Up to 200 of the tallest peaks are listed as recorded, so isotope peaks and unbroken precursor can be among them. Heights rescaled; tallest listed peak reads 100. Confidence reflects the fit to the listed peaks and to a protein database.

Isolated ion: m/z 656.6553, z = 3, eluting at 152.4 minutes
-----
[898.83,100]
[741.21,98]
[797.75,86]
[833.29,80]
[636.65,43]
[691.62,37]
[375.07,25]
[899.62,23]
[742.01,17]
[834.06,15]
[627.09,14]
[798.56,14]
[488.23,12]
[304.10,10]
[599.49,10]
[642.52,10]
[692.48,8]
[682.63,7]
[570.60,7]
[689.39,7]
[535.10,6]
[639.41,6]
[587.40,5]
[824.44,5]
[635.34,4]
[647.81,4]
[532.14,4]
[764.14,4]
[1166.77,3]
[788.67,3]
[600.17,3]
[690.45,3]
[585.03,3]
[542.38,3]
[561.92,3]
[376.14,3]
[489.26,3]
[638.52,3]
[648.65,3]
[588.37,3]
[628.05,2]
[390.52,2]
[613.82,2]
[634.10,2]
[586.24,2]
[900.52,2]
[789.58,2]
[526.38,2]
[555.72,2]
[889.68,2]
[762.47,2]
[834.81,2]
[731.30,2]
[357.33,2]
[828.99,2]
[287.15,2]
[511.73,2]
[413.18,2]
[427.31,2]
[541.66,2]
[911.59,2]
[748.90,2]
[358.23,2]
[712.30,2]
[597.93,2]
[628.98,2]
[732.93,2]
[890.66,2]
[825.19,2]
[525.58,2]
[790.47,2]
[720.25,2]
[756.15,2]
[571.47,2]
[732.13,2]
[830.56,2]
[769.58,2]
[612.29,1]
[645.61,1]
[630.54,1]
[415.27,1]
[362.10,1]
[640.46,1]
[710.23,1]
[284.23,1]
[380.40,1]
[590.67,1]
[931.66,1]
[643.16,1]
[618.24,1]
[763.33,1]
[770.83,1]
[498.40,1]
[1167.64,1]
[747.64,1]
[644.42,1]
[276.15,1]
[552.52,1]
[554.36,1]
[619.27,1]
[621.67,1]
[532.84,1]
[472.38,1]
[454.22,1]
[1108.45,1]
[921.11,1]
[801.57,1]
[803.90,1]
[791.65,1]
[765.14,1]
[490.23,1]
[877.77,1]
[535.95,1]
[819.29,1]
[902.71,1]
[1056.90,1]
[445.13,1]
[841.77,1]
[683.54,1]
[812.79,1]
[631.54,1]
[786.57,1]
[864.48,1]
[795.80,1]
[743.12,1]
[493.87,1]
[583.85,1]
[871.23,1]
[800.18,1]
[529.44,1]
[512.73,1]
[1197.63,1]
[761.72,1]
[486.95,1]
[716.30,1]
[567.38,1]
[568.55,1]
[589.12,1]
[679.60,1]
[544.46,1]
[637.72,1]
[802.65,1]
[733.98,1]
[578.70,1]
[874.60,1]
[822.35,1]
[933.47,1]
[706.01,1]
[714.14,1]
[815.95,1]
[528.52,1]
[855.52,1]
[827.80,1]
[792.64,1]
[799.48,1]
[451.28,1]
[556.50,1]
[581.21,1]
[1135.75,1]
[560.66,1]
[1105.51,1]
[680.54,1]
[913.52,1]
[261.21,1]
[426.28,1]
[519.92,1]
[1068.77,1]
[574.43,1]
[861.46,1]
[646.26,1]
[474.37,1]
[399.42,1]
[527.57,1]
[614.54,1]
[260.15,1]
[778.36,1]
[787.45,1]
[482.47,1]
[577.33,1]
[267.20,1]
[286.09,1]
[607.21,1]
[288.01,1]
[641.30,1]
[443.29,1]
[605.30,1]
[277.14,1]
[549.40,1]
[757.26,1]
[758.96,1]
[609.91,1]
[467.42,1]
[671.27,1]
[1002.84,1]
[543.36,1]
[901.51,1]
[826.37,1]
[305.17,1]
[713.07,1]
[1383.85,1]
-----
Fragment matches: b2 (304.10); b3 (375.07); b3 M+1 (376.14); b4 (488.23); b4 M+1 (489.26); y13+++ (532.14); y8++ (535.10); y4 (542.38); y4 M+1 (543.36); y9++ (570.60); b5 (587.40); b5 M+1 (588.37); y15+++ (599.49); y10++ (627.09); y5 (689.39); y5 M+1 (690.45); y11++ (691.62); y12++ (741.21); y13++ (797.75); y14++ (833.29); y15++ (898.83)
Likeliest peptide: (+43.01)-EMALVEIAHELFEEHK
Certainty: fairly confident
Could also be: -
Mods: carbamylation on the N-terminus
Mass error: -0.9 ppm
Bonds covered: 10 of 15
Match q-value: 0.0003
Order taken from the database: H9-L11, E13-K16

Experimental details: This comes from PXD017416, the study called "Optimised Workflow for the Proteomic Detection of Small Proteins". Source organism: Bacillus subtilis subsp. subtilis str. 168. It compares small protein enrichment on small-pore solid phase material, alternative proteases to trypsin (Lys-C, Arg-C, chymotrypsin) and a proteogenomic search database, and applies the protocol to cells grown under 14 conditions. Conditions of this sample: strain: 168 trp+; material: cells; extract: Lys-C digest; method: LTQ Orbitrap Elite, CID. The peptides come from proteins digested with trypsin. Fragmentation method: CID. Fragment tolerance: 0.5 m/z.